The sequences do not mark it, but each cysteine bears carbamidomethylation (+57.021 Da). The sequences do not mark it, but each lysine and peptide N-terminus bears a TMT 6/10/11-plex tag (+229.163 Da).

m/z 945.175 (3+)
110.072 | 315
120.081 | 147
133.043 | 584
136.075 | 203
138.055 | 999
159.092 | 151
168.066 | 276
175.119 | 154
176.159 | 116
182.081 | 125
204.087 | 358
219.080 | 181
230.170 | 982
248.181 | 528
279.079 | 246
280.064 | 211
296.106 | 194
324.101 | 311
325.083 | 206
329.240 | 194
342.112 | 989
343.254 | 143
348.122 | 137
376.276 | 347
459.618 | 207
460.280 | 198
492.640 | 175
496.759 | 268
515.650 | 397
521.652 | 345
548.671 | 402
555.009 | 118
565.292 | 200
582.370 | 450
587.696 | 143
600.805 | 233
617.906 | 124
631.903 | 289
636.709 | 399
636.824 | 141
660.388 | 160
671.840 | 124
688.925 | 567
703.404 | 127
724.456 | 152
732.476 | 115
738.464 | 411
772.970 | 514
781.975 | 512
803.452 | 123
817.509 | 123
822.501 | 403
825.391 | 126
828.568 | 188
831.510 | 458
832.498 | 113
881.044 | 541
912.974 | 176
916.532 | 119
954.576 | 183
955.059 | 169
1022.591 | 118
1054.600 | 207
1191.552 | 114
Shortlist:
#1 LAGKPTHVNVSVVM(+15.99)AEVDGICY | 0.99
Molecular formula: C119[13C]8H207N29[15N]2O37S2 | Intensity explained: 46% | Cleavages seen: 12 of 21 | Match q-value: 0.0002 | Measured neutral mass: 2832.503 Da | Order taken from the database: A2-K4, P5-H7, M14-E16, V17-I20
Explained peaks: {"182.081": "y1 +Y", "342.112": "y2 +C", "343.254": "b1 +L", "828.568": "b4 +AGK", "582.370": "b7^2 +PTH", "631.903": "b8^2 +V", "688.925": "b9^2 +N", "738.464": "b10^2 +V", "781.975": "b11^2 +S", "831.510": "b12^2 +V", "881.044": "b13^2 +V", "1054.600": "b16^2 +M(+15.99)AE", "324.101": "y2-H2O", "772.970": "b11-H2O^2", "822.501": "b12-H2O^2", "348.122": "internal M(+15.99)AE", "110.072": "Imm-H", "133.043": "Imm-C(cam)", "136.075": "Imm-Y", "230.170": "intact tag"}

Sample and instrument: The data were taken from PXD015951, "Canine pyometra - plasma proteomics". This sample is of Canis lupus familiaris origin. Experimental condition: material: blood plasma. Digested with trypsin. The mass spectrometer used for acquisition was Q Exactive Plus.